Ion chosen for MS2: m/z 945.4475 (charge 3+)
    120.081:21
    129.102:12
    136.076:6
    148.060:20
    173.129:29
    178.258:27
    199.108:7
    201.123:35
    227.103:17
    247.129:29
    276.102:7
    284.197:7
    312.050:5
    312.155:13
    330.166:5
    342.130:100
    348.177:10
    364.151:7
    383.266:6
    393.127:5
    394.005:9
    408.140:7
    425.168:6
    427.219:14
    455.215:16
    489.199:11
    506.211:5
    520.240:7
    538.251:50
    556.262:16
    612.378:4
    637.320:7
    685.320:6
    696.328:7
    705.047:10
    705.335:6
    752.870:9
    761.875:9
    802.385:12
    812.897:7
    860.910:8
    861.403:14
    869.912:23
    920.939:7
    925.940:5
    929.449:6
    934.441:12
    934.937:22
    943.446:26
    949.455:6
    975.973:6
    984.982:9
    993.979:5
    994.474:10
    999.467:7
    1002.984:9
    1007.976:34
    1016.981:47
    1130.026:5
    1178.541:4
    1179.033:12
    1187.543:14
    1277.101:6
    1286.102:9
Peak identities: 120.081 = immonium F, 148.060 = y1, 173.129 = int. SL-CO, 199.108 = int. PE-CO, 201.123 = int. SL, 227.103 = int. PE, 247.129 = y2, 276.102 = b2, 330.166 = y3-H2O, 342.130 = int. PED, 348.177 = y3, 364.151 = int. TDF, 393.127 = int. TC(+57.02)M, 455.215 = int. PEDI, 489.199 = int. FPED, 506.211 = int. LTC(+57.02)M, 556.262 = int. PEDIT, 696.328 = b12-H2O^2, 705.335 = y6, 752.870 = b13-H2O^2, 761.875 = b13^2, 802.385 = y7, 860.910 = b15-H2O^2, 861.403 = b15-NH3^2, 869.912 = b15^2, 934.441 = b16-H2O^2, 934.937 = b16-NH3^2, 943.446 = b16^2, 949.455 = y8, 1007.976 = b17-H2O^2, 1016.981 = b17^2, 1130.026 = b19^2, 1178.541 = b20-H2O^2, 1179.033 = b20-NH3^2, 1187.543 = b20^2, 1286.102 = b22-NH3^2
Rank 1: QM(+15.99)AKDKVSLTC(+57.02)MITDFFPEDITVE 70% or QMAKDKVSLTC(+57.02)M(+15.99)ITDFFPEDITVE 20%
Neutral mass: 2833.321 Da

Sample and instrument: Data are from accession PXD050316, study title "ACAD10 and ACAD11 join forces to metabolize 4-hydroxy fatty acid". In terms of species, the sample is from Homo sapiens. Proteolysis was carried out with Glu-C. Recorded with HCD fragmentation (instrument: Orbitrap Fusion Lumos).